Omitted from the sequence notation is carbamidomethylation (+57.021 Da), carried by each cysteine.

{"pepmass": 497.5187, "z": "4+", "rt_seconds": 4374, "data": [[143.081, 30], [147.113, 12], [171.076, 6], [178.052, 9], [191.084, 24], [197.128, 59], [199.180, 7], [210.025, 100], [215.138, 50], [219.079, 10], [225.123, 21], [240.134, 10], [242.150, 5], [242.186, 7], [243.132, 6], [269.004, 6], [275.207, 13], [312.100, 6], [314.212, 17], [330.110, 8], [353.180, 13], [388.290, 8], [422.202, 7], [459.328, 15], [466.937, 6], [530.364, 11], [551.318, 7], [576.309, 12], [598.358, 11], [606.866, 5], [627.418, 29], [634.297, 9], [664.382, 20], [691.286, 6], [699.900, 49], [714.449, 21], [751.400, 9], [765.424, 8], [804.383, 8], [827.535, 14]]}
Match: ELQSMADQEKISPAALKK
How sure: confident, 99%
Modified residues: none | Calculated monoisotopic mass: 1986.0456 Da | Mass error: +0.1 ppm | Share of listed intensity explained: 62% | Bonds covered: 13 of 17 | From protein: Pyrroline-5-carboxylate reductase 2 (PYCR2, Q96C36) | Protein positions: 267-284 | Measured neutral mass: 1986.046 Da
Assigned peaks: 215.138 = a2+ | 699.900 = y13++ | 143.081 = AA internal | 627.418 = y6+ | 191.084 = SM-CO internal | 714.449 = y7+ | 225.123 = b2-H2O+ | 664.382 = y12++ | 314.212 = y6++ | 459.328 = y4+ | 827.535 = y8+ | 353.180 = b3-H2O+ | 275.207 = y2+ | 147.113 = y1+ | 598.358 = y11-NH3++ | 530.364 = y5+ | 219.079 = SM internal | 240.134 = PAA internal | 388.290 = y3+ | 765.424 = y14++ | 242.186 = KI internal | 243.132 = b2+ | 466.937 = y13+++ | 242.150 = LQ internal | 606.866 = y11++

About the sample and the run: Species listed for the study: Homo sapiens and Mus musculus. The enzyme used for digestion was trypsin. The experiment used Q Exactive as its mass spectrometer.